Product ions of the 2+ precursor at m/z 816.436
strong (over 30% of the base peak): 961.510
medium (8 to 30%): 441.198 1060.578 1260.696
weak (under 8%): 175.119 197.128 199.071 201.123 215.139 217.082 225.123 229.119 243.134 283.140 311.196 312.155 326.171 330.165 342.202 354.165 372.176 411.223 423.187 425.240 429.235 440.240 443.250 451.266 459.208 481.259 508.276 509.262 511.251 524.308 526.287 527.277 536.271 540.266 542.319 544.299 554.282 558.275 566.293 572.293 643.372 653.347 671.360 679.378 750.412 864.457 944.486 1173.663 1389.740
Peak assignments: 175.119 y1 +R, 451.266 y3 +YI, 566.293 y4 +D, 679.378 y5 +L, 750.412 y6 +A, 864.457 y7 +N, 961.510 y8 +P, 481.259 y8^2, 1060.578 y9 +V, 1173.663 y10 +L, 1260.696 y11 +S, 1389.740 y12 +E, 243.134 b2 +EL, 372.176 b3 +E, 459.208 b4 +S, 572.293 b5 +L, 671.360 b6 +V, 944.486 y8-NH3, 225.123 b2-H2O, 354.165 b3-H2O, 441.198 b4-H2O, 554.282 b5-H2O, 653.347 b6-H2O, 215.139 a2, 544.299 a5, 197.128 VP internal, 199.071 ES-H2O internal, 201.123 SL internal, 217.082 ES internal, 229.119 LD internal, 283.140 PNA internal, 312.155 LES-H2O internal, 330.165 LES internal, 429.235 ESLV internal, 443.250 LESL internal, 511.251 PNALD internal
Rank 1: ELESLVPNALDYIR - very strong, 99%
Elemental formula: C73H118N18O24
Calculated monoisotopic mass: 1630.8566 Da
Bond coverage: 11 of 13
Organism: Homo sapiens
Measured neutral mass: 1630.857 Da
Stretches of unproven order: E1-L2, Y12-I13

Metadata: Sample from Homo sapiens. Recorded for this sample: run type: fraction series; strain: Hep3B; material: cells; health: hepatocellular carcinoma; method: Q Exactive, data-dependent LC-MS/MS; fraction: fraction 10. Precursors were fragmented using HCD.